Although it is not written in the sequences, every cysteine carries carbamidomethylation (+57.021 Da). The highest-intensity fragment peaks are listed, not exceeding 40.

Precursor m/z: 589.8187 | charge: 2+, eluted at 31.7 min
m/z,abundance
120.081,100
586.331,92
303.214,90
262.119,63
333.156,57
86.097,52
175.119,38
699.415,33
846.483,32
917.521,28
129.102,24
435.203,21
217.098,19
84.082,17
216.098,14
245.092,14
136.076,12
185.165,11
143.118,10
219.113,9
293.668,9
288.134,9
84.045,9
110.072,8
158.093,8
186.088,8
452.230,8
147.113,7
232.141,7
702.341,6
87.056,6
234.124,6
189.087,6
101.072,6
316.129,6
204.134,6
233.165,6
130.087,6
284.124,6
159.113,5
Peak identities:
175.119	y1 +R
303.214	y2 +K
586.331	y5 +PAD
293.668	y5++
699.415	y6 +L
846.483	y7 +F
917.521	y8 +A
262.119	b2 +FN
333.156	b3 +A
158.093	y1-NH3
245.092	b2-NH3
316.129	b3-NH3
234.124	a2
186.088	int(NA)
219.113	int(AF)
284.124	int(PAD)
84.082	K-NH3 immonium
86.097	L/I immonium
87.056	N immonium
120.081	F immonium
Candidate: FNAFLPADKR - confident
Formula: C55H83N15O14; Error: -1.3 ppm; Share of listed intensity explained: 77%; Residues the ladder does not order: F1-N2, P6-D8

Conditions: Species of origin: Phaeodactylum tricornutum. The sample was digested using trypsin. Recorded on Q Exactive Plus.